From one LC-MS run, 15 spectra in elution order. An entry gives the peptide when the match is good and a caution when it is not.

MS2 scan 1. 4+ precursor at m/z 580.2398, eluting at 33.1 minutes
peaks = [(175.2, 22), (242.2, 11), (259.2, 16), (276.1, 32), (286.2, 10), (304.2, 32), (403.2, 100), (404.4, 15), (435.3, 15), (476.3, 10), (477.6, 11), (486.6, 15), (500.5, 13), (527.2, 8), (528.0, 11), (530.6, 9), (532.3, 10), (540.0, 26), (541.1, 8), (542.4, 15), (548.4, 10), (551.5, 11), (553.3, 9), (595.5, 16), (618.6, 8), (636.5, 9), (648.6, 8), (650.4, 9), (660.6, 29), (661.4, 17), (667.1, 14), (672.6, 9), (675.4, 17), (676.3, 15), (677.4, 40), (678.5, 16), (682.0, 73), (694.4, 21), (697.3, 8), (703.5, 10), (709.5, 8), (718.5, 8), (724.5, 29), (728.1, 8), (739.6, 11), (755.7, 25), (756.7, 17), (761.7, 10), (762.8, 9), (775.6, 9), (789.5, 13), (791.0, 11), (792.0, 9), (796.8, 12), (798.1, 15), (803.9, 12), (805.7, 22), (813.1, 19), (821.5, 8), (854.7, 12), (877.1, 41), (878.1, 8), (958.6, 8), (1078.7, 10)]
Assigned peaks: -
Rank 1: no confident match

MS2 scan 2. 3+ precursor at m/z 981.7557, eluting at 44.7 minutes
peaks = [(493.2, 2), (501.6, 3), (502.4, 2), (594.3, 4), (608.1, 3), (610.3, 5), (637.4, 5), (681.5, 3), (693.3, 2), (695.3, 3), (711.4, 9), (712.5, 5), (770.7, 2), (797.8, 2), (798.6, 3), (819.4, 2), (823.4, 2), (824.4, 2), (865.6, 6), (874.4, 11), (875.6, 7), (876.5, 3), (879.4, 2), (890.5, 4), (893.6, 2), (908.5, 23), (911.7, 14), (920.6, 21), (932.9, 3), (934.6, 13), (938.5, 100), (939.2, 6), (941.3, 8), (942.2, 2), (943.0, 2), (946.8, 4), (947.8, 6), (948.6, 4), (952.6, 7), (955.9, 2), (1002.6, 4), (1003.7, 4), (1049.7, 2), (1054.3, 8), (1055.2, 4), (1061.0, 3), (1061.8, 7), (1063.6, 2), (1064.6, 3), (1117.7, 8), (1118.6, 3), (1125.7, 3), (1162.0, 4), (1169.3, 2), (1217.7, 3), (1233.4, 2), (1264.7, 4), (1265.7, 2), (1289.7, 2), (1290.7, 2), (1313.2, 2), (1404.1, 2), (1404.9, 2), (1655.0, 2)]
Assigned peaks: -
Rank 1: unidentified

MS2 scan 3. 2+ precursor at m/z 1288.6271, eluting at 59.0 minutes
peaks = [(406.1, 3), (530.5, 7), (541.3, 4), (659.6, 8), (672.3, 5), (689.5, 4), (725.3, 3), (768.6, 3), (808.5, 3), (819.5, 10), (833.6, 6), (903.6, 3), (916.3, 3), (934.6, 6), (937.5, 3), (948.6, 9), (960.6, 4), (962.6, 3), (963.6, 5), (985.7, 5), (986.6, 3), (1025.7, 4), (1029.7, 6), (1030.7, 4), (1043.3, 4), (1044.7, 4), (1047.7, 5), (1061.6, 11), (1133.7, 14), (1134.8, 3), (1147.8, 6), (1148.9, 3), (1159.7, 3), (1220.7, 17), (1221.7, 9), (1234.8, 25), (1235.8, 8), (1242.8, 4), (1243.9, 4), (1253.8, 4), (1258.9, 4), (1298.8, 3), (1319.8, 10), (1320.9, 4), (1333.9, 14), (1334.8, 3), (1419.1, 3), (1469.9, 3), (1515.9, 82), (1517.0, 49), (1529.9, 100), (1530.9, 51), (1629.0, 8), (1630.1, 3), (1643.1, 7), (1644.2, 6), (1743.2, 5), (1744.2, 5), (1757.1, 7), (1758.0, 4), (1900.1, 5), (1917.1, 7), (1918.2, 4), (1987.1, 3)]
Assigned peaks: y4 at 530.5 | y5 +E at 659.6 | y6 +C[+57.0215] at 819.5 | y7 +E at 948.6 | y9 +GK[+14.0157] at 1147.8 | y10 +S at 1234.8 | y11 +V at 1333.9 | y13 +PV at 1529.9 | y14 +I at 1643.1 | y15 +N at 1757.1 | y16 +C[+57.0215] at 1917.1 | b8 at 934.6 | b9 +I at 1047.7 | b15 at 1629.0 | b16 +E at 1758.0 | b5-H2O at 541.3 | b9-H2O at 1029.7 | b14-NH3 at 1469.9 | y9 iso1 at 1148.9 | y10 iso1 at 1235.8 | y11 iso1 at 1334.8 | y13 iso1 at 1530.9 | b15 iso1 at 1630.1 | y14 iso1 at 1644.2
Rank 1: TPC[+57.0215]TVTC[+57.0215]NIPVVSGK[+14.0157]EC[+57.0215]EEIIR
Confidence: 55%
Alternative assignments: TPC[+57.0215]TVTC[+57.0215]NIPVVSGKE[+14.0157]C[+57.0215]EEIIR 25%; none of these 20%

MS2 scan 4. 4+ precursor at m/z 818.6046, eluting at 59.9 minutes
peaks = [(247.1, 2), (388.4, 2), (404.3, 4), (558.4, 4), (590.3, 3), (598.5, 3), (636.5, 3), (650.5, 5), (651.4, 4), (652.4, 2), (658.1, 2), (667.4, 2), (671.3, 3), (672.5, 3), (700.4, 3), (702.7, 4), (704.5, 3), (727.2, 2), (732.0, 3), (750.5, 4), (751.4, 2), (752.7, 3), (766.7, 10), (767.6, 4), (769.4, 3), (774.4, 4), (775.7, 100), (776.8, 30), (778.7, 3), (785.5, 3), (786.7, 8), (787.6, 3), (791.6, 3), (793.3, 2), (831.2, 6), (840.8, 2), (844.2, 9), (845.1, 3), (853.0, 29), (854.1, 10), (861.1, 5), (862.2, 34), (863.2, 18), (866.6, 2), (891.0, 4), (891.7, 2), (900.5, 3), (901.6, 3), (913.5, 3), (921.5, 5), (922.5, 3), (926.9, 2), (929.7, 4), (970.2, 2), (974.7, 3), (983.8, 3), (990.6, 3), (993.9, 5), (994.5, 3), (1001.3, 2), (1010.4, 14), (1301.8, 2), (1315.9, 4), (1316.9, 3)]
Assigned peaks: y3 +KLK at 388.4 | y5 +FD at 650.5 | y11 at 1315.9 | y13^2+ +PH at 775.7 | y14^2+ +D[+21.9819] at 844.2 | y17^2+ +AKD at 1001.3 | b14^2+ at 862.2 | y13-H2O^2+ at 766.7 | b3-H2O at 404.3 | b14-H2O^2+ at 853.0 | y11 iso1 at 1316.9
Rank 1: EYEATLEDC[+57.0215]C[+57.0215]AKDDPHAC[+57.0215]YATVFDKLK, carrying a sodium ion in place of a proton (+21.982 Da) at an undetermined site
Confidence: 40%
Alternative assignments: none of these 60%

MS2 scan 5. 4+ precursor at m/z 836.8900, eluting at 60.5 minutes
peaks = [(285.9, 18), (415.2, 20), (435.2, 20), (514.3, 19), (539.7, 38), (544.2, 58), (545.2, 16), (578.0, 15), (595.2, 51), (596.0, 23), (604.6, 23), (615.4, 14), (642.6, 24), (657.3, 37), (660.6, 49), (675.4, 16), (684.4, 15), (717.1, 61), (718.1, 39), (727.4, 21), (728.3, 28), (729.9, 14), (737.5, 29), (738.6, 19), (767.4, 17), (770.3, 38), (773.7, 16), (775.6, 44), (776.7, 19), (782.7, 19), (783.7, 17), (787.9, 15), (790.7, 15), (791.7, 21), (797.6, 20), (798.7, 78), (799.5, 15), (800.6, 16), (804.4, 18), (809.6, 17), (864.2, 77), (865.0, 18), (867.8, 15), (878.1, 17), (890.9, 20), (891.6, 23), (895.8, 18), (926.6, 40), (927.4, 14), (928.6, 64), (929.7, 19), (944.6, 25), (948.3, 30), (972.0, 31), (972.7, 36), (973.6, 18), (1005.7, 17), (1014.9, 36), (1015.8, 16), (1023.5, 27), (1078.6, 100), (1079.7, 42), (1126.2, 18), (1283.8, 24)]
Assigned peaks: -
Rank 1: unidentified

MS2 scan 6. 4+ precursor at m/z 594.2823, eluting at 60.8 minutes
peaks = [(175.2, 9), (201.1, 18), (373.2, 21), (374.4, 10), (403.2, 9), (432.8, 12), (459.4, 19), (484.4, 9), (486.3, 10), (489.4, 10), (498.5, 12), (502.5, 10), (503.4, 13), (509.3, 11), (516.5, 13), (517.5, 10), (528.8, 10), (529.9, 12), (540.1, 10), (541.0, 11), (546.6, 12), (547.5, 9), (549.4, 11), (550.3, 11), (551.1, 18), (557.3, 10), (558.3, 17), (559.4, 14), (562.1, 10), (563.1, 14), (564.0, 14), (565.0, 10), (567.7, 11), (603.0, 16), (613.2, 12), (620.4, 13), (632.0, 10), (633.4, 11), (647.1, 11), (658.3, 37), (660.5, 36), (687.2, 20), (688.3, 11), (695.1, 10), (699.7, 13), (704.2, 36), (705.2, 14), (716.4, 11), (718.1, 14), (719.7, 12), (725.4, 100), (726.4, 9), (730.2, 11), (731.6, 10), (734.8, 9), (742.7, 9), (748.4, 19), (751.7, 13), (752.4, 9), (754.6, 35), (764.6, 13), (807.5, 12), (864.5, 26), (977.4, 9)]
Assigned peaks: y1 +R at 175.2 | y3 +HF at 459.4 | y4 +G at 516.5 | y6 +GS at 660.5 | y7 +F at 807.5 | y8 +G at 864.5 | y9 +L at 977.4 | y17^3+ at 658.3 | y19^3+ +DS at 725.4 | y20^3+ +S at 754.6 | b2 +LS at 201.1 | b4 +DS at 403.2 | b12^2+ at 699.7
Rank 1: LSDSGFKLSC[+71.0371]QC[+57.0215]LGFGSGHFR
Confidence: 65%
Alternative assignments: none of these 35%

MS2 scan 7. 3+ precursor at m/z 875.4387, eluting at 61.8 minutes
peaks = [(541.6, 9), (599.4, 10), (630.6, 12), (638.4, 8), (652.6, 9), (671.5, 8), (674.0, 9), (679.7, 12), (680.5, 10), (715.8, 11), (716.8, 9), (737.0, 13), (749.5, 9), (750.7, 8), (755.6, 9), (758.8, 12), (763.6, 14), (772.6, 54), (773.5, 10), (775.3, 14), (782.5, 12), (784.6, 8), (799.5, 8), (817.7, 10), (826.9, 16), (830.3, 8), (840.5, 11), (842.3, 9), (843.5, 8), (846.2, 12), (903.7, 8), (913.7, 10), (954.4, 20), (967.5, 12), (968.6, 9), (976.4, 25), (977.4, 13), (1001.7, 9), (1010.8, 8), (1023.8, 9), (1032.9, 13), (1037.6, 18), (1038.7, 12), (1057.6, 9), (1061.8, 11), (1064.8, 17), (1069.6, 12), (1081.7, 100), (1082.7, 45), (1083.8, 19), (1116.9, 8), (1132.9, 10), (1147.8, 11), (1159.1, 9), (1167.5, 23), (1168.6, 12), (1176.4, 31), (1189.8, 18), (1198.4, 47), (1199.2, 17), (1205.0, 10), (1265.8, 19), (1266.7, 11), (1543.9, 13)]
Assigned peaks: y7 at 799.5 | y10 +PAN at 1081.7 | y12 +AI at 1265.8 | y18^2+ at 976.4 | y19^2+ +I at 1032.9 | y21^2+ +ET at 1147.8 | y22^2+ +T at 1198.4 | b7 at 775.3 | b13^2+ at 715.8 | b14 +I at 1543.9 | b14^2+ at 772.6 | y7-NH3 at 782.5 | b14-H2O^2+ at 763.6 | y8 or b17^2+ at 913.7 | y10 iso1 at 1082.7 | y12 iso1 at 1266.7
Rank 1: TKTETITGFQVDAIPANGQTPIQR + a calcium ion in place of two protons (+37.947 Da) (site open)
Confidence: 40%
Alternative assignments: none of these 60%

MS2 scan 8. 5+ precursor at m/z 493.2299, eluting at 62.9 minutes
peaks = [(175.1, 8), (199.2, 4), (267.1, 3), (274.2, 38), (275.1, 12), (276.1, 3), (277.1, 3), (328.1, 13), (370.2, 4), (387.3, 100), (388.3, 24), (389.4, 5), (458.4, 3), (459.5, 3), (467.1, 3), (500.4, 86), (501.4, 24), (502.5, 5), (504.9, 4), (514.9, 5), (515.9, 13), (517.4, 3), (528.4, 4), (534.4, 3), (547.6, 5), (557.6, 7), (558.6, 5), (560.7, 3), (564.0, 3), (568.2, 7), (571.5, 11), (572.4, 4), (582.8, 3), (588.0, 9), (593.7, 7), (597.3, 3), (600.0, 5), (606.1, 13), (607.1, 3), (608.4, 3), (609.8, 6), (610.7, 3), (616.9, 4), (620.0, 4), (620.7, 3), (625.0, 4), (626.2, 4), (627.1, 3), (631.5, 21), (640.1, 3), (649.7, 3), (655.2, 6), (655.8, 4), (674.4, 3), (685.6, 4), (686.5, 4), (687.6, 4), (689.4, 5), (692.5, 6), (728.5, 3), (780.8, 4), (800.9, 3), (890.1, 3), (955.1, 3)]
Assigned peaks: -
Rank 1: unknown

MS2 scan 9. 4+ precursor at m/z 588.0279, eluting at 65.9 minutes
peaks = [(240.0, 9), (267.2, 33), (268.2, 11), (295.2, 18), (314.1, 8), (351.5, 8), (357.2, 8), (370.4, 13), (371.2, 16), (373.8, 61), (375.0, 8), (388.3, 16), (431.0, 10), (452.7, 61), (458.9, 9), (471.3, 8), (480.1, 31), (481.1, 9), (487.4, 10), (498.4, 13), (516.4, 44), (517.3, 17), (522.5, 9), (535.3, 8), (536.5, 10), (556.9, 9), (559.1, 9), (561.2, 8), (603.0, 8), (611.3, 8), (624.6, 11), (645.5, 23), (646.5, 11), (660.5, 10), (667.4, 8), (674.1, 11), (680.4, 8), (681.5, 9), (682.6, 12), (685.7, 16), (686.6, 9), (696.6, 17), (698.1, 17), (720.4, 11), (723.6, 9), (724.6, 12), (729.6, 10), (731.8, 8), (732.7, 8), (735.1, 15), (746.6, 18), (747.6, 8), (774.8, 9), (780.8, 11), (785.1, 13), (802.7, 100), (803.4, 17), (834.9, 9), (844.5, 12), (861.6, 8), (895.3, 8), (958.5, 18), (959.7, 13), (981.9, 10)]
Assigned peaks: y3 +QIK at 388.3 | y4 +K at 516.4 | y5 +E at 645.5 | y6 +T at 746.6 | y6^2+ at 373.8 | y7 +D at 861.6 | y8 +P at 958.5 | y8^2+ at 480.1 | y9^2+ +L at 536.5 | y12^2+ +IC[+57.0215]T at 723.6 | b2 +FF at 295.2 | b5 +TFH at 680.4 | b7^2+ +AD[+37.9469] at 452.7 | b11^2+ at 696.6 | b13^2+ +PD at 802.7 | y3-NH3 at 371.2 | a2 at 267.2 | y4 iso1 at 517.3 | y5 iso1 at 646.5 | y6 iso1 at 747.6 | y8 iso1 at 959.7
Rank 1: FFTFHADIC[+57.0215]TLPDTEKQIK plus a calcium ion in place of two protons (+37.947 Da), site not determined
Confidence: 90%

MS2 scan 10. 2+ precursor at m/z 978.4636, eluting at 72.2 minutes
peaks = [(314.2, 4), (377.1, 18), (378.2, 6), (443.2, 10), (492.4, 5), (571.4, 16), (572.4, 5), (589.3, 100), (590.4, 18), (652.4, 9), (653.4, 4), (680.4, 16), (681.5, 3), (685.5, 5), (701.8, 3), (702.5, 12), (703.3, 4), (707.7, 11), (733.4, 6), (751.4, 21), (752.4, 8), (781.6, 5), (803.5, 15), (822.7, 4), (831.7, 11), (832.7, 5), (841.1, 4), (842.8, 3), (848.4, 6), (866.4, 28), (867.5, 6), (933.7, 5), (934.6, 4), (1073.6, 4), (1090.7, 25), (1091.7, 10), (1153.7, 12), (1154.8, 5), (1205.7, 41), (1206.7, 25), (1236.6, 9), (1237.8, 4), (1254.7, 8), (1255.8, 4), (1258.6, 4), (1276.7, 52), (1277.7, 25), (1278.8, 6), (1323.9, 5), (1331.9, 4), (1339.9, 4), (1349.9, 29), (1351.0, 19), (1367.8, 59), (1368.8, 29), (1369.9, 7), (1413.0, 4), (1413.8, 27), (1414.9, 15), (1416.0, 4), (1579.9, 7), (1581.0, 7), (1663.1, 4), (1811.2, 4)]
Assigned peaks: y3 +TEK at 377.1 | y4 +D at 492.4 | y5 +P at 589.3 | y6 +L at 702.5 | y7 +T at 803.5 | y9 +IC[+71.0371] at 1090.7 | y10 +D at 1205.7 | y11 +A at 1276.7 | y12 +H at 1413.8 | y12^2+ at 707.7 | y14^2+ +TF at 831.7 | b5 at 680.4 | b6 +A at 751.4 | b7 +D at 866.4 | b9 +IC[+71.0371] at 1153.7 | b10 +T at 1254.7 | b11 +L at 1367.8 | b13 +PD at 1579.9 | b14^2+ +T at 841.1 | y5-H2O at 571.4 | y6-NH3 at 685.5 | y9-NH3 at 1073.6 | y11-H2O at 1258.6 | b6-H2O at 733.4 | b7-H2O at 848.4 | b10-H2O at 1236.6 | b11-H2O at 1349.9 | a5 at 652.4 | y5 iso1 at 590.4 | b5 iso1 at 681.5 | y6 iso1 at 703.3 | b6 iso1 at 752.4 | b7 iso1 at 867.5 | y9 iso1 at 1091.7 | b9 iso1 at 1154.8 | y10 iso1 at 1206.7 | b10-H2O iso1 at 1237.8 | b10 iso1 at 1255.8 | y11 iso1 at 1277.7 | b11-H2O iso1 at 1351.0 | b11 iso1 at 1368.8 | y12 iso1 at 1414.9 | b13 iso1 at 1581.0
Rank 1: FFTFHADIC[+71.0371]TLPDTEK
Confidence: 75%
Alternative assignments: none of these 25%

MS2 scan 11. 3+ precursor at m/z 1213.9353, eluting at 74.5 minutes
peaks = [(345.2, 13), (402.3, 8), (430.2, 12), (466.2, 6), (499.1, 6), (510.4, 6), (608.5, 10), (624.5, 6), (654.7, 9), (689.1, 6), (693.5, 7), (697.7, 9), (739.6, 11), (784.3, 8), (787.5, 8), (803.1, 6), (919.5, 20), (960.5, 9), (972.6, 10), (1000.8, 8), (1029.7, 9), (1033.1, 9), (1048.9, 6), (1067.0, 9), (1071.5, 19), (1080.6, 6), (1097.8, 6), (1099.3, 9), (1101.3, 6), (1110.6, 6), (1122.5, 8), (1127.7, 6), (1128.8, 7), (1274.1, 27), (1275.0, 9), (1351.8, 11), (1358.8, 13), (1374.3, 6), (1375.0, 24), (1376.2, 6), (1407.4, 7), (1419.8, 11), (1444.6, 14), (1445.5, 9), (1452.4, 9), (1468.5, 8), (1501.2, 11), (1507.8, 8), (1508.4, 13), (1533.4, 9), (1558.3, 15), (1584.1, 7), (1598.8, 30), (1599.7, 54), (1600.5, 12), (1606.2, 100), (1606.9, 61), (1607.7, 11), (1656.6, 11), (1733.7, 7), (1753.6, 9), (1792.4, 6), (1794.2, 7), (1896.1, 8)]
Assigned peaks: y9 at 919.5 | y13 at 1375.0 | y26^2+ at 1444.6 | y27^2+ +L at 1501.2 | y29^2+ +PV at 1598.8 | y32^2+ +GLV at 1733.7 | y10-H2O at 1029.7 | b19-H2O^2+ at 1067.0 | y3 or b3 at 345.2 | y30^3+ or b30^3+ at 1099.3 | y13 iso1 at 1376.2
Rank 1: C[+71.0371]GLVPVLAENYETEGTDC[+57.0215]KDTPEKGYLAVAVVK
Confidence: 35%
Alternative assignments: none of these 65%

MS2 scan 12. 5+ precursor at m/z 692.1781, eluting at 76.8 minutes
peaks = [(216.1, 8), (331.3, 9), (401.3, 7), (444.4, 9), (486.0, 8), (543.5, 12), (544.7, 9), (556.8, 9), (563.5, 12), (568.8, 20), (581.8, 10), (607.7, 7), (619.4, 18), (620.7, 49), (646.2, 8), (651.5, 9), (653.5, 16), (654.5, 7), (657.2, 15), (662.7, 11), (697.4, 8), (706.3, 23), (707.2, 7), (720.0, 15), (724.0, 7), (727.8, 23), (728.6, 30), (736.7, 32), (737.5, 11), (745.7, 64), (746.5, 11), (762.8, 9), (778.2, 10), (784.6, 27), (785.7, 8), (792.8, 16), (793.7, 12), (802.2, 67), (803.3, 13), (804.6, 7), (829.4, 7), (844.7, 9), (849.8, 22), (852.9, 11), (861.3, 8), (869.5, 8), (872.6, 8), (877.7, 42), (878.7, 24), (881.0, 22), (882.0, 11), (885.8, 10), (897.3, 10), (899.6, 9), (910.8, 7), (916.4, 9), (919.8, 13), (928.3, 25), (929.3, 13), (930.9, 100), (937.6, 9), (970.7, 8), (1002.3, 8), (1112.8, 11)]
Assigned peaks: y3 +ALK at 331.3 | y4 +I at 444.4 | y5 +V at 543.5 | y7 +IQ at 784.6 | y13^2+ at 727.8 | y16^2+ +GLE at 877.7 | b14^2+ at 745.7 | b15^2+ +I at 802.2 | b16^3+ +T at 568.8 | b17^2+ +G at 881.0 | b18^2+ +L at 937.6 | b19^2+ +E at 1002.3 | b21^3+ +PG at 720.0 | b9-H2O at 970.7 | y7 iso1 at 785.7
Rank 1: EVVPRPRPGVTEATITGLEPGTEYTIQVIALK, carrying a sodium ion in place of a proton (+21.982 Da) at an undetermined site
Confidence: 90%

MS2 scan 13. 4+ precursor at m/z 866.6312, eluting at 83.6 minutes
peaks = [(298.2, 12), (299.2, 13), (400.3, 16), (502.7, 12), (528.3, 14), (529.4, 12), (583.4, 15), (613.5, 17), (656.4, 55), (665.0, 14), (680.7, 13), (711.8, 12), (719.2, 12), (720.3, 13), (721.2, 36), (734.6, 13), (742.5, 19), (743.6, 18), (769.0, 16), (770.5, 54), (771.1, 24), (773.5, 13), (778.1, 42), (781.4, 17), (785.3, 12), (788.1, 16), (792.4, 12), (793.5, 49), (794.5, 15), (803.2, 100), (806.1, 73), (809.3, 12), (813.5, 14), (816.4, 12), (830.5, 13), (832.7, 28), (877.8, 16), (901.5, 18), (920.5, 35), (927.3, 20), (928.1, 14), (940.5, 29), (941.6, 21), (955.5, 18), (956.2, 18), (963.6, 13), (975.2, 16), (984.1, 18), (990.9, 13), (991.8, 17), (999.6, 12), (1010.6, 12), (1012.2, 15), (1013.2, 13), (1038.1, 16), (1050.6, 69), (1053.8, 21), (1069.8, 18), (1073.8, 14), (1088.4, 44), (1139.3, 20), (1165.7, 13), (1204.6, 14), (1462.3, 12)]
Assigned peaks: y4 at 400.3 | y5 +Q at 528.3 | y6 +Q at 656.4 | y7 +H at 793.5 | y8 +F at 940.5 | y9 +L at 1053.8 | y12^2+ +EEE at 721.2 | y13^2+ +V at 770.5 | y14^2+ +A at 806.1 | y17^2+ +AEV at 955.5 | y20^2+ +E[+37.9559]EA at 1139.3 | y21^3+ +E at 803.2 | y27^3+ at 1050.6 | b13^2+ at 778.1 | b15^2+ +AE at 877.8 | b16^2+ +V at 927.3 | y10-NH3 at 1165.7 | b3-H2O at 298.2 | a8 at 901.5 | y7 iso1 at 794.5 | y8 iso1 at 941.6
Rank 1: TTIPEEEEEEEEAAEVAVEEELFHQQGAPR plus a potassium ion in place of a proton (+37.956 Da), site not determined
Confidence: 90%

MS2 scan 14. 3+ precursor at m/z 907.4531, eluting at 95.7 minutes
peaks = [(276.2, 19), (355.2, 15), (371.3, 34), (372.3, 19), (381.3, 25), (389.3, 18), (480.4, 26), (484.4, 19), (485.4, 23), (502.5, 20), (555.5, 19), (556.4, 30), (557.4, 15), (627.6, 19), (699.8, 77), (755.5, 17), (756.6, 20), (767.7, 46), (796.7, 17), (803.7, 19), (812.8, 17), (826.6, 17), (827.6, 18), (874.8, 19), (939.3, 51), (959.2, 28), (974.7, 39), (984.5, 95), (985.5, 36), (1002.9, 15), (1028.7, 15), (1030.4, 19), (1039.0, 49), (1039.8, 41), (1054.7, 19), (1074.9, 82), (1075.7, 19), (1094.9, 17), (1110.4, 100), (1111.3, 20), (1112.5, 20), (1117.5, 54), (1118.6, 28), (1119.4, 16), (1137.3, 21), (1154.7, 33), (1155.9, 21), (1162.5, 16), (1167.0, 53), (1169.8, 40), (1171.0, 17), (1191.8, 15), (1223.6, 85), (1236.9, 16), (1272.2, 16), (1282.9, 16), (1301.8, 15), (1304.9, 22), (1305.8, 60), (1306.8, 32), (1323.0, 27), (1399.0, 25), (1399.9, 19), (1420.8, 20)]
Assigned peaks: y3 +FSK at 381.3 | y4 +V at 480.4 | y9 at 984.5 | y11 +GI at 1154.7 | y12 +F at 1301.8 | y13 +P at 1399.0 | y13^2+ at 699.8 | y14^2+ +I at 756.6 | y17^2+ +ID[+21.9819]D at 939.3 | y18^2+ +A at 974.7 | y19^2+ +E at 1039.0 | y20^2+ +A at 1074.9 | y21^2+ +A at 1110.4 | y22^2+ +L at 1167.0 | y23^2+ +L at 1223.6 | b2 +QF at 276.2 | b3 +L at 389.3 | b4 +L at 502.5 | b12 at 1323.0 | b15^2+ +PFG at 812.8 | b22^2+ at 1171.0 | b3-H2O at 371.3 | b4-H2O at 484.4 | b4-NH3 at 485.4 | b5-H2O at 555.5 | b5-NH3 at 556.4 | b7-H2O at 755.5 | b8-H2O at 826.6 | b8-NH3 at 827.6 | b15-H2O^2+ at 803.7 | b20-H2O^2+ at 1054.7 | y9 iso1 at 985.5 | y11 iso1 at 1155.9 | y13 iso1 at 1399.9
Rank 1: QFLLAAEAIDDIPFGITSNSDVFSK with a sodium ion in place of a proton (+21.982 Da); the site is not settled
Confidence: 90%

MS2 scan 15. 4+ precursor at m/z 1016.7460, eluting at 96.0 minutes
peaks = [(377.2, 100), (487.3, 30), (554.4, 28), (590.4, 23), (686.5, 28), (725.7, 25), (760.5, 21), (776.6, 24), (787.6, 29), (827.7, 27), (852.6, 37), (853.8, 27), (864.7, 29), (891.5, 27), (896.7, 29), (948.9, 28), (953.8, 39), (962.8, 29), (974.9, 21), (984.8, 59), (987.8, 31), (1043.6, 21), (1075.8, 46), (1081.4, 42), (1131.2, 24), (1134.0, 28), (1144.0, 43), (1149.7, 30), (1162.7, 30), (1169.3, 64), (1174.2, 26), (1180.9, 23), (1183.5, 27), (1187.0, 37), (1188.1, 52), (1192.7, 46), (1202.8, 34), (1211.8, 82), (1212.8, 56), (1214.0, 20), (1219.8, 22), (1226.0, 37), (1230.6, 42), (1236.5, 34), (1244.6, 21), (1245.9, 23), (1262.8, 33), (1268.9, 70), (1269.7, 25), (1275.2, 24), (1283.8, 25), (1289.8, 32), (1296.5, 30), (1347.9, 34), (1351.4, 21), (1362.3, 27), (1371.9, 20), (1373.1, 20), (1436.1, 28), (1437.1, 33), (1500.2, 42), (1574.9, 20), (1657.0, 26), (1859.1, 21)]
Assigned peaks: y4 at 487.3 | y7 +EHV at 852.6 | y10 +PFD at 1211.8 | y11 +C[+57.0215] at 1371.9 | y11^2+ at 686.5 | y18^2+ at 1134.0 | y19^2+ +A at 1169.3 | y20^2+ +I at 1226.0 | y25^3+ at 987.8 | y30^3+ at 1192.7 | b3 +FND at 377.2 | b11 at 1289.8 | b15^2+ at 864.7 | b19^2+ at 1081.4 | b20^2+ +Y at 1162.7 | y10 iso1 at 1212.8
Rank 1: FNDLGEENFQGLVLIAFSQYLQQC[+57.0215]PFDEHVKLVK with a potassium ion in place of a proton (+37.956 Da) (unlocalised)
Confidence: 40%
Alternative assignments: none of these 60%

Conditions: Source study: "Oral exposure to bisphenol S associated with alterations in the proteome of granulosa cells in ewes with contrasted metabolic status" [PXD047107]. Taxon: Ovis aries. Recorded for this sample: strain: Ile-de-France; material: granulosa cells from preovulatory follicles; fraction: gel band 1. The proteins were cleaved with trypsin. Instrument used: LTQ Orbitrap Velos. Fragments were measured at unit resolution, so match them within 0.5 m/z.